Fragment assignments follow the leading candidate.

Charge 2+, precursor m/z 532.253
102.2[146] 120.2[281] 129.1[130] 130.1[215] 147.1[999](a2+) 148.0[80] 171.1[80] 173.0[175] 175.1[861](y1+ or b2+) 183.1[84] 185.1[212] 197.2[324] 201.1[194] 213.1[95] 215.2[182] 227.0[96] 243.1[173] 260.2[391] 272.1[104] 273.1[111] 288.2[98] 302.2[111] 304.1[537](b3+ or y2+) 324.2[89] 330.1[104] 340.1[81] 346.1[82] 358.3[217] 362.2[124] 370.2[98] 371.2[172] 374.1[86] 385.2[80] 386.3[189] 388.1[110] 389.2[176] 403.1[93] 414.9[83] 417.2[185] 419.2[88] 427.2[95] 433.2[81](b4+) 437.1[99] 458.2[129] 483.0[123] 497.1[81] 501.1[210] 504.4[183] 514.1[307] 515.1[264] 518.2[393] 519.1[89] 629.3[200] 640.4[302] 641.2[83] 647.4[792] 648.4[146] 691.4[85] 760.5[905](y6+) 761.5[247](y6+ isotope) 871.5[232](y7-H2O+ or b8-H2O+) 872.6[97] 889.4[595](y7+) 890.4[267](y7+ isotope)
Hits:
1) SSEEAQKER (likely, 65%)
2) SSNTEQNGVK (long shot, 15%)
The fragments do not clearly separate these candidates.
Measured neutral mass: 1062.491 Da

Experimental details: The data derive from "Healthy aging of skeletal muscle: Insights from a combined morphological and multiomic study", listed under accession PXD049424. Organism: Homo sapiens. Experimental condition: material: skeletal muscle biopsy; clinical group: healthy (no neuromuscular disorder); extract: whole tissue protein lysate, tryptic digest. The digest was prepared with trypsin. The mass spectrometer used was Orbitrap Fusion Lumos, with HCD as the fragmentation method. Fragments were measured at unit resolution, so match them within 0.5 m/z.